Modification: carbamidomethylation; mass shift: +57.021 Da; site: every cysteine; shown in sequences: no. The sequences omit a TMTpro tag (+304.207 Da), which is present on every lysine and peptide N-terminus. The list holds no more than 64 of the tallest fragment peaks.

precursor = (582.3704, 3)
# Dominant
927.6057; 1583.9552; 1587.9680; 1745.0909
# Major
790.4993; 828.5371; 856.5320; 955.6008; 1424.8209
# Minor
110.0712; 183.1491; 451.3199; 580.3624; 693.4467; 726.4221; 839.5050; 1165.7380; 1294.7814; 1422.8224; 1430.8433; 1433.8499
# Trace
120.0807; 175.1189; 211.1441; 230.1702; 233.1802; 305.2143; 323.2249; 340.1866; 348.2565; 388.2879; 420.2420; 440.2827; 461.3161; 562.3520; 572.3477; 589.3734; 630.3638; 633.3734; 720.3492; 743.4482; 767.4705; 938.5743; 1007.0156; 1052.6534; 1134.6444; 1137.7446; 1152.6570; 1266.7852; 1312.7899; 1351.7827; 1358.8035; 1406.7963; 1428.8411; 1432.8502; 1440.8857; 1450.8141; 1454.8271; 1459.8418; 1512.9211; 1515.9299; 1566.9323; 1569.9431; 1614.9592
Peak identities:
451.3199 y1 +K
580.3624 y2 +E
693.4467 y3 +L
790.4993 y4 +P
461.3161 b1 +R
589.3734 b2 +Q
743.4482 b4 +PG
856.5320 b5 +L
955.6008 b6 +V
1052.6534 b7 +P
1165.7380 b8 +L
1294.7814 b9 +E
562.3520 y2-H2O
1266.7852 y9-H2O
572.3477 b2-NH3
726.4221 b4-NH3
839.5050 b5-NH3
938.5743 b6-NH3
828.5371 a5
927.6057 a6
1137.7446 a8
1745.0909 precursor
340.1866 internal-PLE
305.2143 whole tag
First choice: RQPGLVPLEK
Posterior probability: 0.99
Lower-ranked matches: nothing close
Elemental formula: C67[13C]14H139N17[15N]4O20
Theoretical neutral mass: 1744.0856 Da
Cleavages seen: 8 of 9
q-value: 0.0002
Protein match: Nuclear pore complex protein Nup98-Nup96 (Nup98, P49793)
Protein's organism: Rattus norvegicus
Residues the ladder does not order: P3-G4

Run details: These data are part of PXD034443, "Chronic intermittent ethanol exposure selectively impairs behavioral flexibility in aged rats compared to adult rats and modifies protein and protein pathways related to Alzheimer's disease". The sample comes from Rattus norvegicus. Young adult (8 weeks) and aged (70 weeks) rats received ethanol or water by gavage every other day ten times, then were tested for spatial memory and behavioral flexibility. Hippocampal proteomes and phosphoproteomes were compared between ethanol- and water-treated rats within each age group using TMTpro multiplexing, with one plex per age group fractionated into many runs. The sample: material: hippocampus; time: aged (70 weeks old at start); tmt mix: ethanol gavage and water gavage rats; fraction: 11. Protein cleavage by trypsin. Instrument of acquisition: Q Exactive HF.